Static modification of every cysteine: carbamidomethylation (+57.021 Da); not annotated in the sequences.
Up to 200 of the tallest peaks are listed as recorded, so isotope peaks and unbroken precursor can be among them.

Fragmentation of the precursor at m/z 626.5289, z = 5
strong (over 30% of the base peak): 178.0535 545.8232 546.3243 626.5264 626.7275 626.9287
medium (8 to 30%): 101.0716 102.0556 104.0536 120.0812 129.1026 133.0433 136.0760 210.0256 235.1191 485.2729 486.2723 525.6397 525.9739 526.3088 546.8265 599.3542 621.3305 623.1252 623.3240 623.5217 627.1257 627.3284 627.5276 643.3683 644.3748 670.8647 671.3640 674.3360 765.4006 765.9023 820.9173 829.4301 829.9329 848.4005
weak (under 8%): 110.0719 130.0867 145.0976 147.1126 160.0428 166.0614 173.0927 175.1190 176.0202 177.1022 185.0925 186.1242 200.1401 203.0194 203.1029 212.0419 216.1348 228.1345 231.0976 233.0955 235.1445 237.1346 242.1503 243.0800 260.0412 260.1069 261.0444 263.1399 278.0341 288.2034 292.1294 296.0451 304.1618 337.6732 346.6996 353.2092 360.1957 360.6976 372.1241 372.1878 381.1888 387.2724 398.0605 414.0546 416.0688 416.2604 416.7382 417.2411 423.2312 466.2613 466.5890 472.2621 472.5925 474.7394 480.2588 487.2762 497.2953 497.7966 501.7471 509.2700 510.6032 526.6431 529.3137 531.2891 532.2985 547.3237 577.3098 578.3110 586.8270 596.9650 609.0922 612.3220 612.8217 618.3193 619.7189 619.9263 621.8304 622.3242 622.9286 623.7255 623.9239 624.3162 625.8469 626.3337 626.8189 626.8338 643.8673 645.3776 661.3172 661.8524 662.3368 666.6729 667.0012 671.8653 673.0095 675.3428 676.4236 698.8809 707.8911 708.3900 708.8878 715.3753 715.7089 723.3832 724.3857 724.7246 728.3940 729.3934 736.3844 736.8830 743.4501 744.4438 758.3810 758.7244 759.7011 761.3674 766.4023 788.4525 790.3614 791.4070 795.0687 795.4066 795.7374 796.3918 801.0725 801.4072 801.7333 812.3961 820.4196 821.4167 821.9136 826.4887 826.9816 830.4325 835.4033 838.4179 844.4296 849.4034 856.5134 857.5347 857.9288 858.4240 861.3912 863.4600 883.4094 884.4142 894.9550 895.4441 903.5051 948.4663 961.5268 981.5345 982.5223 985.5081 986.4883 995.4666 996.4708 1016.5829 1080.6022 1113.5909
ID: RVTELEQEKQVMQDELDRKEEQVLR, 0.99
PTMs: none
Share of listed intensity explained: 45%
Protein match: Unconventional myosin-Va (MYO5A, Q9Y4I1)
Organism: Homo sapiens
Fragment ions: 626.7275 is prec⁵⁺ isotope; 626.5264 is prec⁵⁺; 626.9287 is prec⁵⁺ 2nd isotope; 627.1257 is prec⁵⁺ 3rd isotope; 485.2729 is int(EKQV); 765.4006 is y(12)²⁺; 120.0812 is b(2)-NH3²⁺; 623.3240 is prec-NH3⁵⁺ isotope; 670.8647 is b(11)²⁺; 765.9023 is y(12)²⁺ isotope; 829.4301 is y(13)²⁺; 623.1252 is prec-NH3⁵⁺; 104.0536 is immonium M; 101.0716 is immonium Q; 643.3683 is y(10)²⁺; 621.3305 is b(10)²⁺; 102.0556 is immonium E; 671.3640 is b(11)²⁺ isotope; 623.5217 is prec-NH3⁵⁺ 2nd isotope; 829.9329 is y(13)²⁺ isotope; 820.9173 is y(13)-NH3²⁺; 599.3542 is b(5); 644.3748 is y(10)²⁺ 2nd isotope; 707.8911 is y(11)²⁺; 728.3940 is b(6); 175.1190 is y(1); 643.8673 is y(10)²⁺ isotope; 736.3844 is b(12)²⁺; 472.2621 is y(11)³⁺; 985.5081 is b(8); 857.9288 is b(14)²⁺; 621.8304 is b(10)²⁺ isotope; 821.4167 is y(13)-NH3²⁺ isotope; 708.3900 is y(11)²⁺ isotope; 612.3220 is b(10)-H2O²⁺; 586.8270 is y(9)²⁺; 472.5925 is y(11)³⁺ isotope; 623.7255 is prec-NH3⁵⁺ 3rd isotope; 894.9550 is y(14)²⁺; 529.3137 is y(8)²⁺; 736.8830 is b(12)²⁺ isotope; 766.4023 is y(12)²⁺ 2nd isotope; 830.4325 is y(13)²⁺ 2nd isotope; 622.9286 is prec-H2O⁵⁺; 671.8653 is b(11)²⁺ 2nd isotope; 612.8217 is b(10)-H2O²⁺ isotope; 661.8524 is b(11)-H2O²⁺; 801.4072 is y(19)³⁺ isotope; 821.9136 is y(13)-NH3²⁺ 2nd isotope; 758.3810 is y(18)³⁺; 353.2092 is y(8)³⁺; 715.3753 is y(17)³⁺; 1113.5909 is b(9); 729.3934 is b(6) isotope; 596.9650 is y(14)³⁺; 510.6032 is y(12)³⁺; 820.4196 is y(13)-H2O²⁺; 708.8878 is y(11)²⁺ 2nd isotope; 801.0725 is y(19)³⁺; 858.4240 is b(14)²⁺ isotope; 715.7089 is y(17)³⁺ isotope; 387.2724 is y(3); 288.2034 is y(2); 698.8809 is y(11)-H2O²⁺; 791.4070 is b(13)-H2O²⁺

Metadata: The sample under study is from Homo sapiens. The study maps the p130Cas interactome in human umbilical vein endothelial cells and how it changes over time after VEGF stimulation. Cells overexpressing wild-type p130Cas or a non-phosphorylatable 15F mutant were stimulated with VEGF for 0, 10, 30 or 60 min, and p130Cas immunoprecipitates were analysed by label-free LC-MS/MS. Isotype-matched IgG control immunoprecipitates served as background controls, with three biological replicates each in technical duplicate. enzyme=trypsin. Fragmentation | HCD.